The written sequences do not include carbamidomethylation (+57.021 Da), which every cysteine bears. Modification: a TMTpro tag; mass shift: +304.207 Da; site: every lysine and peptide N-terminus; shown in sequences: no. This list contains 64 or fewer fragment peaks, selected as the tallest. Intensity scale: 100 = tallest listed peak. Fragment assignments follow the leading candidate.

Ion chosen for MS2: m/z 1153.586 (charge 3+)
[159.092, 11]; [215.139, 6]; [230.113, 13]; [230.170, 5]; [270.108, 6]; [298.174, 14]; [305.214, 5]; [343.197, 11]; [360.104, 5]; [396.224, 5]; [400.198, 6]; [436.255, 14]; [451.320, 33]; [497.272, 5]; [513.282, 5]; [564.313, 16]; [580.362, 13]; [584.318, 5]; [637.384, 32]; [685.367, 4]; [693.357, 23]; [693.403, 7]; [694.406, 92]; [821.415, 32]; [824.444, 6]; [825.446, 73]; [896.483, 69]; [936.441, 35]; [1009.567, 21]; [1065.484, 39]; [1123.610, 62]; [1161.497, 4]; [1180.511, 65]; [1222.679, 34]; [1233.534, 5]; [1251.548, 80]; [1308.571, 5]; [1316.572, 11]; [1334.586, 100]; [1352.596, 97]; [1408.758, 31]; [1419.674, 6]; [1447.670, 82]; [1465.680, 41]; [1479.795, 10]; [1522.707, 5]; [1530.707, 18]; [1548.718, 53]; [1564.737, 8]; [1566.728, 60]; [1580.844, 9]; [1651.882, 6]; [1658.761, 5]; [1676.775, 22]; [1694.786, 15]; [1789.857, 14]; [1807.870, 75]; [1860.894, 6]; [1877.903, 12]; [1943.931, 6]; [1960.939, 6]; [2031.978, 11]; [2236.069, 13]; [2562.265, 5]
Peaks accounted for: 159.092 W immonium, 215.139 int. TL, 230.113 int. TQ, 305.214 tag ion, 343.197 int. LTQ, 360.104 int. DED, 400.198 int. WVN, 436.255 b1, 451.320 y1, 513.282 int. WVNL, 564.313 b2, 580.362 y2, 637.384 y3, 693.357 b3, 694.406 y4, 821.415 b4, 825.446 y5, 896.483 y6, 936.441 b5, 1009.567 y7, 1065.484 b6, 1123.610 y8, 1180.511 b7, 1222.679 y9, 1233.534 b8-H2O, 1251.548 b8, 1334.586 b9-H2O, 1352.596 b9, 1408.758 y10, 1447.670 b10-H2O, 1465.680 b10, 1479.795 y11, 1548.718 b11-H2O, 1566.728 b11, 1580.844 y12, 1651.882 y13, 1676.775 b12-H2O, 1694.786 b12, 1789.857 b13-H2O, 1807.870 b13, 1860.894 b14-H2O
Sequences that fit: {"MQEQDEDATLTQLATAWVNLAMGGEK": "almost certain"}
Theoretical neutral mass: 3457.7355 Da | Matched intensity: 89% | Cleavages seen: 25 of 25 | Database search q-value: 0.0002 | Neutral mass: 3457.736 Da

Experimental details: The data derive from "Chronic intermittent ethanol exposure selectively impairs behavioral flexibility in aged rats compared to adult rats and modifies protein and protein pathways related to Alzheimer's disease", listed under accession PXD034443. Organism(s): Rattus norvegicus. Experimental condition: material: hippocampus; time: young adult (8 weeks old at start); tmt mix: ethanol gavage and water gavage rats; fraction: 9. Protein digestion was performed with trypsin. Source instrument: Q Exactive HF.